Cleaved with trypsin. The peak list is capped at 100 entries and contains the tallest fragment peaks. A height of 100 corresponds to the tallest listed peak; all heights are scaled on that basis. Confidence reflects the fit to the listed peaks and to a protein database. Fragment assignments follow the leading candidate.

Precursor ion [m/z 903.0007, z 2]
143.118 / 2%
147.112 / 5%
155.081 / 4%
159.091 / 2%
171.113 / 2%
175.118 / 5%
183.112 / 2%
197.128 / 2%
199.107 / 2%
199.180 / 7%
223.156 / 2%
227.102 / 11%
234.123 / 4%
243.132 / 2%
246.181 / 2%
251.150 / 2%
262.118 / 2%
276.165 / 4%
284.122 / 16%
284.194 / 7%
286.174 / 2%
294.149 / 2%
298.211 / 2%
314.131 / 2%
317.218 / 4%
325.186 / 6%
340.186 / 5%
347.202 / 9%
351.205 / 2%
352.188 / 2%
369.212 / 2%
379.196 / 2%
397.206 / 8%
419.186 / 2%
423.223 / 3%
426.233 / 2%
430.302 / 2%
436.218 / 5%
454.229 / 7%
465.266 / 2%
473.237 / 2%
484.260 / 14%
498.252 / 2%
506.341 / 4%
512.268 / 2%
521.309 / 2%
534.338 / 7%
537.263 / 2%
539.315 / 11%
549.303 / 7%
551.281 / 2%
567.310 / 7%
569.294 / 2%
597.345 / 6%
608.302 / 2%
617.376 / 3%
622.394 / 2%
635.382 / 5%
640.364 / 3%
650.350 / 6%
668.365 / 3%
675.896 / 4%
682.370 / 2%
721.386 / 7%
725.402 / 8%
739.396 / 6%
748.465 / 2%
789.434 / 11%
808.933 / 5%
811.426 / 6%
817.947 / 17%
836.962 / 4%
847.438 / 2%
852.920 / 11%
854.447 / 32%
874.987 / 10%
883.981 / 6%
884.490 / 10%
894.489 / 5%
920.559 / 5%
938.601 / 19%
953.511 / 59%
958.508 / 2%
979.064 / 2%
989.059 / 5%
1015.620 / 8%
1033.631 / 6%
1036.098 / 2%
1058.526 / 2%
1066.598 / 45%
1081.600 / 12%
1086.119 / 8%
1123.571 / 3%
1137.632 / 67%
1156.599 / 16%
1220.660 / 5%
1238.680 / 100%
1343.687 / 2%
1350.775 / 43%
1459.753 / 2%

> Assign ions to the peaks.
{"a2": 143.118, "int GP": 155.081, "b2": 171.113, "y1": 175.118, "int PE-CO": 199.107, "int LH-CO": 223.156, "int PE": 227.102, "int EL": 243.132, "int LH": 251.150, "y2": 276.165, "int GPE": 284.122, "int LTA": 286.174, "b4": 325.186, "int PEL": 340.186, "y3": 347.202, "int LGPE": 397.206, "a5": 426.233, "b5-H2O": 436.218, "b5": 454.229, "y4": 484.260, "int PELTA": 512.268, "a6": 539.315, "b6-H2O": 549.303, "b6": 567.310, "y5": 597.345, "a7": 640.364, "b7-H2O": 650.350, "b7": 668.365, "b8-H2O": 721.386, "y6": 725.402, "b8": 739.396, "y14^2": 789.434, "y15-H2O^2": 808.933, "y15^2": 817.947, "y7": 854.447, "prec-NH3^2": 894.489, "y8": 953.511, "y9": 1066.598, "y10": 1137.632, "y11-H2O": 1220.660, "y11": 1238.680}

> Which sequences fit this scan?
GLGPELTAIVEQLHATR (0.99)
Probable co-eluting peptide: IGLLHTLATLPSHPESVPINALLAVK, 3+, precursor 902.20. Ions: y1 147.112, y2 246.181, b3 284.194, y3 317.218, y4 430.302, b5 534.338, b6 635.382, b7 748.465, b9 920.559, y9 938.601, b10 1033.631